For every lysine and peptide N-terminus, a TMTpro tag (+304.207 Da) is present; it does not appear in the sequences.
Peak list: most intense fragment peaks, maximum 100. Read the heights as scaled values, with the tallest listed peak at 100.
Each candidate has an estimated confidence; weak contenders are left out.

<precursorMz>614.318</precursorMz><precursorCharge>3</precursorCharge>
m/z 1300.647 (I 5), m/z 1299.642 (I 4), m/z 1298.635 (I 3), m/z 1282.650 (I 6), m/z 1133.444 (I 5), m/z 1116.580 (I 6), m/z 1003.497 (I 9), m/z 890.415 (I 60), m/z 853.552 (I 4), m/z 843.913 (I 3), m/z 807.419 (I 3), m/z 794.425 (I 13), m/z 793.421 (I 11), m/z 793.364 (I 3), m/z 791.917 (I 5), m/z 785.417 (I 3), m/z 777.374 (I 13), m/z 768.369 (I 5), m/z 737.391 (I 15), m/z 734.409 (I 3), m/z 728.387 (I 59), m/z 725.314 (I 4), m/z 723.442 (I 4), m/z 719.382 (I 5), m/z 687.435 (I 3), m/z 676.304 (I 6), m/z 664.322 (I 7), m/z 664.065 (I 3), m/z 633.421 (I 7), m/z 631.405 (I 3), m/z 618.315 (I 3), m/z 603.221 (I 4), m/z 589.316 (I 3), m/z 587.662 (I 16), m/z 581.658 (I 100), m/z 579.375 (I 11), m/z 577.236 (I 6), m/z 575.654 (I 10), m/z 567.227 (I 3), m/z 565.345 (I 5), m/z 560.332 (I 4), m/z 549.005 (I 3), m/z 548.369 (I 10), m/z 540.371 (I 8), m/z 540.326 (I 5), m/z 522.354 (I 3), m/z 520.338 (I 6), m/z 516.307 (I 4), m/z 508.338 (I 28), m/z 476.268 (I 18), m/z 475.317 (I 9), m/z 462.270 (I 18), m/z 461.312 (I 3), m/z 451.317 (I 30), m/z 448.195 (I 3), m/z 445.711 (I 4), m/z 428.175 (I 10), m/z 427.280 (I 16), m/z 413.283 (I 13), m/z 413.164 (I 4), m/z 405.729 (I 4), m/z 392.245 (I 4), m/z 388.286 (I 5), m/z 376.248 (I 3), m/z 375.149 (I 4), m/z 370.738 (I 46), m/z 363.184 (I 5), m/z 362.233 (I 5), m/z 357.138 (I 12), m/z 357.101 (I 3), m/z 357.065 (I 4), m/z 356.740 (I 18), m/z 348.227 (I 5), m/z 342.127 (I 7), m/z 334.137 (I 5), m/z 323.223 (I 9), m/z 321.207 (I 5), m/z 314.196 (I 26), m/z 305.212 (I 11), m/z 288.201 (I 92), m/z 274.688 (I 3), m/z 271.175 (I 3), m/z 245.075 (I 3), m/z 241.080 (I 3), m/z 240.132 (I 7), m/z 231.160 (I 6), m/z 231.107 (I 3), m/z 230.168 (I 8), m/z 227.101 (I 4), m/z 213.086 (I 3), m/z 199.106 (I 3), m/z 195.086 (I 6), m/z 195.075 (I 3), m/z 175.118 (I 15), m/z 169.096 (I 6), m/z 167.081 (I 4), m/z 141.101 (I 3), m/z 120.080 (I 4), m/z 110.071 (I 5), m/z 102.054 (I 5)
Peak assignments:
imm(E): 102.054
y1: 175.118
int. PE-CO: 199.106
int. PE: 227.101
b1++: 231.160
y2-NH3: 271.175
y2: 288.201
whole tag: 305.212
b3-H3PO4++: 314.196
b3++: 363.184
b4-H3PO4++: 370.738
b5-H3PO4++: 427.280
y8++: 445.711
b1: 461.312
b5++: 476.268
b7-H3PO4++: 540.326
parent-H3PO4+++: 581.658
b7++: 589.316
int. PESSSD: 603.221
y6: 664.322
b11-H3PO4++: 728.387
b11-H2O++: 768.369
b11++: 777.374
y7: 793.364
b5-H3PO4: 853.552
y8: 890.415
y9: 1003.497
y10: 1116.580
y12-H3PO4: 1282.650
Proposed sequence: RPS[Phospho]ILPESSSDLR
How sure: 99%
PTMs: phosphorylation on S3 | Chemical formula: C69[13C]7H131N20[15N]2O28P | Intensity explained: 53% | Bonds covered: 8 of 12 | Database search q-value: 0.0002 | Observed mass: 1839.932 Da

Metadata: The sample: fraction: 5. The protease used was trypsin. Note that fragmentation was by HCD.